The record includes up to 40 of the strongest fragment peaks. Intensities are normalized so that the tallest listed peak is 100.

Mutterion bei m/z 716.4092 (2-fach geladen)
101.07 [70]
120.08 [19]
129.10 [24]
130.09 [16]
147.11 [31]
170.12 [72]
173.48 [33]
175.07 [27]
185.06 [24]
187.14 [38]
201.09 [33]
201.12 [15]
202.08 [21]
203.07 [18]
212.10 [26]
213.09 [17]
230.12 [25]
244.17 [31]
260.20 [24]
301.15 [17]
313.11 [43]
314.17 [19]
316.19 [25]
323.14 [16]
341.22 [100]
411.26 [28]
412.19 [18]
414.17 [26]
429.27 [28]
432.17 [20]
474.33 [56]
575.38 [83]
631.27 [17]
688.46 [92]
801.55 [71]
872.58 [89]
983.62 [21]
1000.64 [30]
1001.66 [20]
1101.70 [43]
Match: DSQTQAILTK[+86.0368]LK, 90%
Theoretical neutral mass: 1430.7981 Da
Matched intensity: 68%
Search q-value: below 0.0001
Protein match: COP9 signalosome complex subunit 1 (Gps1, Q99LD4)
Position in protein: 219-230
Taxon: Mus musculus
Measured neutral mass: 1430.804 Da
Fragment assignments:
y1 147.11
y2 260.20
y3 474.33
y4 575.38
y5 688.46
y6 801.55
y7 872.58
y8 1000.64
y9 1101.70
b2 203.07
b4 432.17
b6 631.27
y1-H2O 129.10
y1-NH3 130.09
y8-NH3 983.62
b2-H2O 185.06
b3-H2O 313.11
b4-H2O 414.17
a2 175.07
int(QT-H2O) 212.10
int(QT) 230.12
int(TQA) 301.15
int(TK[+86.0368]) 316.19
int(LTK[+86.0368]-H2O) 411.26
int(LTK[+86.0368]) 429.27
Imm-Q 101.07

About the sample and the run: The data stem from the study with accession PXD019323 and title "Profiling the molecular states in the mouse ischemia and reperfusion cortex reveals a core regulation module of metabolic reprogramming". Species sampled: Mus musculus. The digest was prepared with trypsin. Mass spectrometer Q Exactive Plus, fragmentation HCD.